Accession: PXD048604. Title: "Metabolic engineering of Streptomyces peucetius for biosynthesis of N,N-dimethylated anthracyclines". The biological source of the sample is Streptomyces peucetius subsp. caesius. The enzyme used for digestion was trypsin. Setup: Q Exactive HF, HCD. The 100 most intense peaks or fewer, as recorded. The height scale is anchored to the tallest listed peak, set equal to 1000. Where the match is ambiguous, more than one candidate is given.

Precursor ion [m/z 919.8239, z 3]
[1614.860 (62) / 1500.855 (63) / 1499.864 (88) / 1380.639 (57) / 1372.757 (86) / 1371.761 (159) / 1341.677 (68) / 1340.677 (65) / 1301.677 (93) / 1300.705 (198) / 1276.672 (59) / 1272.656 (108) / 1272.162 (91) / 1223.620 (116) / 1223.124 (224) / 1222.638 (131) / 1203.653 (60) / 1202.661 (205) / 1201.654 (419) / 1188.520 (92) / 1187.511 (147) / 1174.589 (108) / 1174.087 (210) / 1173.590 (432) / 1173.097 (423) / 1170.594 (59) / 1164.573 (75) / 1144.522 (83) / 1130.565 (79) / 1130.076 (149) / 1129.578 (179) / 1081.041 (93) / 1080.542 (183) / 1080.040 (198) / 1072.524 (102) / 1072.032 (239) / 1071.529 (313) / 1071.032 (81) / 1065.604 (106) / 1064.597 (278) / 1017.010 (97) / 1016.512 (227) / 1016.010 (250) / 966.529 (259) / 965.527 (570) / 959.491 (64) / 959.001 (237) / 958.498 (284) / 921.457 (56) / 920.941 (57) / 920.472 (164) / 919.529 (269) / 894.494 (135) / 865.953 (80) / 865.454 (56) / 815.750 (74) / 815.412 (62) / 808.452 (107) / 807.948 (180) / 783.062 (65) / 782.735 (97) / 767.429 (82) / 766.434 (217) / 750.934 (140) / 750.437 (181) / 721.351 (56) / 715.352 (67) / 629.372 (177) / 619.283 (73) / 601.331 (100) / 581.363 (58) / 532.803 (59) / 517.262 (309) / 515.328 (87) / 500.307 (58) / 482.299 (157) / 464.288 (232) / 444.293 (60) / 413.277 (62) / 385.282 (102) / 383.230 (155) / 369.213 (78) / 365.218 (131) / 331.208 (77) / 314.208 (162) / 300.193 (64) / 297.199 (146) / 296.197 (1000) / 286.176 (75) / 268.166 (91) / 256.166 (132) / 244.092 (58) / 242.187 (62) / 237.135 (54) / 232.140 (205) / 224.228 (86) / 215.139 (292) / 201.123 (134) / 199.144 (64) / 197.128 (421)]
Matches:
- LTVVSVQDWDDKAVHVAQHNALVGR, 99%
Modified residues: none; Elemental formula: C121H193N37O37; Mass error: +5.1 ppm; Explained intensity: 76%; Bonds covered: 22 of 24; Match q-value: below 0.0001; Protein's organism: Streptomyces peucetius; Residues whose order the peaks leave open: L1-T2, G24-R25
Identified fragments: 197.128: b2-H2O | 199.144: internal-VV | 201.123: internal-TV | 215.139: b2 | 232.140: y2 | 237.135: internal-VH | 244.092: internal-QD | 268.166: internal-VVS-H2O | 286.176: internal-VVS | 296.197: b3-H2O | 297.199: b3-H2O iso1 | 300.193: internal-TVV | 314.208: b3 | 331.208: y3 | 385.282: a4 | 413.277: b4 | 444.293: y4 | 482.299: b5-H2O | 500.307: b5 | 515.328: y5 | 532.803: y10++ | 581.363: b6-H2O | 601.331: y11++ | 629.372: y6 | 750.437: y14++ | 750.934: y14++ iso1 | 766.434: y7 | 807.948: y15++ | 808.452: y15++ iso1 | 865.454: y16++ | 865.953: y16++ iso1 | 894.494: y8 | 958.498: y17++ | 959.001: y17++ iso1 | 965.527: y9 | 966.529: y9 iso1 | 1016.010: y18++ | 1016.512: y18++ iso1 | 1017.010: y18++ iso2 | 1064.597: y10 | 1065.604: y10 iso1 | 1071.032: y19-H2O++ | 1071.529: y19-NH3++ | 1072.032: y19-NH3++ iso1 | 1080.040: y19++ | 1080.542: y19++ iso1 | 1081.041: y19++ iso2 | 1129.578: y20++ | 1130.076: y20++ iso1 | 1164.573: y21-NH3++ | 1173.097: y21++ | 1173.590: y21++ iso1 | 1174.087: y21++ iso2 | 1174.589: y21++ iso3 | 1201.654: y11 | 1202.661: y11 iso1 | 1222.638: y22++ | 1272.162: y23++ | 1272.656: y23++ iso1 | 1300.705: y12 | 1371.761: y13 | 1372.757: y13 iso1 | 1499.864: y14 | 1500.855: y14 iso1 | 1614.860: y15